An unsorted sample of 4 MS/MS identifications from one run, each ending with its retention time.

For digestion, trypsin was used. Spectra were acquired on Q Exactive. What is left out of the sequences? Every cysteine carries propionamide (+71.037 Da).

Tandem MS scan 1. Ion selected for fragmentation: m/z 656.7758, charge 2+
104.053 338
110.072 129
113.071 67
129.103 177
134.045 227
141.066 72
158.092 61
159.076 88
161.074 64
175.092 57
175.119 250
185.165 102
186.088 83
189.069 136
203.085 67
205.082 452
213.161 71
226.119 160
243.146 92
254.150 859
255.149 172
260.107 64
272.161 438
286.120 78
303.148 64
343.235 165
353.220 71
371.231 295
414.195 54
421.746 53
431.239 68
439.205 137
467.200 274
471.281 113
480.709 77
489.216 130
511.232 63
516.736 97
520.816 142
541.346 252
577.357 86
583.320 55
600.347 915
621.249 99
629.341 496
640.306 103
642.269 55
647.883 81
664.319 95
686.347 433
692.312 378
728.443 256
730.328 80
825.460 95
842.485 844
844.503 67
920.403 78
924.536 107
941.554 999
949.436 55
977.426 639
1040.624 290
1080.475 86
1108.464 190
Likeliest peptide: ANSGHPGAPMGMAD
Match confidence: almost certain
Interpreted peaks: imm M (104.053), imm H (110.072), y(1) (134.045), a(2) (158.092), b(2) (186.088), y(2) (205.082), internal PGA (226.119), internal GMA (260.107), internal PMG (286.120), a(5) (439.205), b(5) (467.200), b(11)-NH3²⁺ (480.709), b(11)²⁺ (489.216), internal PGAPMG (511.232), a(8) (664.319), b(8) (692.312), b(10) (920.403), a(11) (949.436), b(11) (977.426), a(12) (1080.475), b(12) (1108.464)
Elution time: 21.8 minutes

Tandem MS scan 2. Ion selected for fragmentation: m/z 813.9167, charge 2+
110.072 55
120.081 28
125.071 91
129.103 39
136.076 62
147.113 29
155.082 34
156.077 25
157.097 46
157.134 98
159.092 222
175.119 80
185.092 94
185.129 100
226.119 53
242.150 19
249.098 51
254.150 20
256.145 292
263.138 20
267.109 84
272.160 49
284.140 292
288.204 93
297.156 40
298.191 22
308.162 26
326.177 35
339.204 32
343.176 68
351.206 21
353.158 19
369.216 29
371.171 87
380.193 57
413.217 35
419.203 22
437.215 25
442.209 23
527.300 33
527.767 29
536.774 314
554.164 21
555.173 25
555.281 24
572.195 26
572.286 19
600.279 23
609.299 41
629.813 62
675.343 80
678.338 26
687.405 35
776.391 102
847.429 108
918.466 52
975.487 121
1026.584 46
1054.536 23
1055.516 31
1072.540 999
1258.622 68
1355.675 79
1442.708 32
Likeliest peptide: AISPWPGAATGSGGEIR
Match confidence: almost certain
Interpreted peaks: internal PG (155.082), internal SP-CO (157.097), a(2) (157.134), imm W (159.092), y(1) (175.119), internal SP (185.092), b(2) (185.129), internal PGA (226.119), b(3)-H2O (254.150), internal PW-CO (256.145), b(3) (272.160), internal PW (284.140), y(2) (288.204), internal PGAA (297.156), b(4)-H2O (351.206), b(4) (369.216), internal SPW (371.171), y(12)-H2O²⁺ (527.767), y(12)²⁺ (536.774), y(13)²⁺ (629.813), y(7) (675.343), y(14)²⁺ (678.338), y(8) (776.391), y(9) (847.429), y(10) (918.466), y(11) (975.487), y(12)-H2O (1054.536), y(12)-NH3 (1055.516), y(12) (1072.540), y(13) (1258.622), y(14) (1355.675), y(15) (1442.708)
Elution time: 33.5 minutes

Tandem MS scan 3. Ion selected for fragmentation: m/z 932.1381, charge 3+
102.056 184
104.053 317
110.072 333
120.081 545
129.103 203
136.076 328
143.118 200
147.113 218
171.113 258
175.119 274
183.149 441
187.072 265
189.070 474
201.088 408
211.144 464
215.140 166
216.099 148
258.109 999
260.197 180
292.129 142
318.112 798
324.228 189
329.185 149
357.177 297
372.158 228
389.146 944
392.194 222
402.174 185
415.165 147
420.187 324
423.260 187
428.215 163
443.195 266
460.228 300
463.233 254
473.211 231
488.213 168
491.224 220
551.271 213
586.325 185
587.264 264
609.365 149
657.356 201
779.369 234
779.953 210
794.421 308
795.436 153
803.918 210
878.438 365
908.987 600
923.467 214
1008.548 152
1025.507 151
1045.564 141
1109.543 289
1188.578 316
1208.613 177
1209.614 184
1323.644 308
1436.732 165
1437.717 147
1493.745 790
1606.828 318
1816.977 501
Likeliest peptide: MGEAVAGASGFPIIGLDVWEHAYYLK
Match confidence: almost certain
Interpreted peaks: imm E (102.056), imm M (104.053), imm H (110.072), imm F (120.081), y(1)-H2O (129.103), imm Y (136.076), internal AV-CO (143.118), y(1) (147.113), internal AV (171.113), internal PI-CO (183.149), internal GE (187.072), b(2) (189.070), internal EA (201.088), internal PI (211.144), internal GAS (216.099), internal GEA (258.109), y(2) (260.197), internal SGF (292.129), b(3) (318.112), internal PII (324.228), y(5)²⁺ (329.185), internal GEAV (357.177), b(4) (389.146), y(3) (423.260), b(5) (488.213), y(4) (586.325), internal PIIGLD (609.365), y(5) (657.356), y(6) (794.421), y(13)²⁺ (803.918), y(15)²⁺ (908.987), y(7) (923.467), y(8) (1109.543), b(13) (1188.578), y(9) (1208.613), y(9)+i (1209.614), y(10) (1323.644), y(11) (1436.732), y(12) (1493.745), y(13) (1606.828), y(15) (1816.977)
Elution time: 56.4 minutes

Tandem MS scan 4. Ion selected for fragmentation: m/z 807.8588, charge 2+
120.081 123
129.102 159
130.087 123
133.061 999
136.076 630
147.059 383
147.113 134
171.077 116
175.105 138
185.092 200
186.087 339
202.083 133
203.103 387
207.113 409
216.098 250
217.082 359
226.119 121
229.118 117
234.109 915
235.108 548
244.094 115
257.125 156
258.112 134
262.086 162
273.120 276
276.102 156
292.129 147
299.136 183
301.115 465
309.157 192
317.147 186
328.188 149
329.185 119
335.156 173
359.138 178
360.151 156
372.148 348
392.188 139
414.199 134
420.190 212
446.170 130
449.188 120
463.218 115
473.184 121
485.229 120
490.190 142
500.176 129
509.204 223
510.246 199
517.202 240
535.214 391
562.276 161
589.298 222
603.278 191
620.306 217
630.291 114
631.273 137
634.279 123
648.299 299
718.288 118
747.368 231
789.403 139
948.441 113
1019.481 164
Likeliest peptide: YAGQDIVSNASCTTN
Match confidence: almost certain
Interpreted peaks: y(1) (133.061), imm Y (136.076), internal TT-H2O (185.092), internal GQ (186.087), internal SN (202.083), internal TT (203.103), a(2) (207.113), y(2)-H2O (216.098), y(2)-NH3 (217.082), internal DI (229.118), y(2) (234.109), b(2) (235.108), internal QD (244.094), internal AGQ (257.125), internal SC (262.086), internal SNA (273.120), internal CT (276.102), b(3) (292.129), internal GQD (301.115), y(3)-H2O (317.147), internal DIV (328.188), y(3) (335.156), internal SNAS (360.151), internal GQDI (414.199), b(4) (420.190), y(4) (509.204), b(5)-H2O (517.202), b(5) (535.214), a(6) (620.306), b(6)-H2O (630.291), b(6)-NH3 (631.273), b(6) (648.299), b(7) (747.368), b(9) (948.441), b(10) (1019.481)
Elution time: 26.7 minutes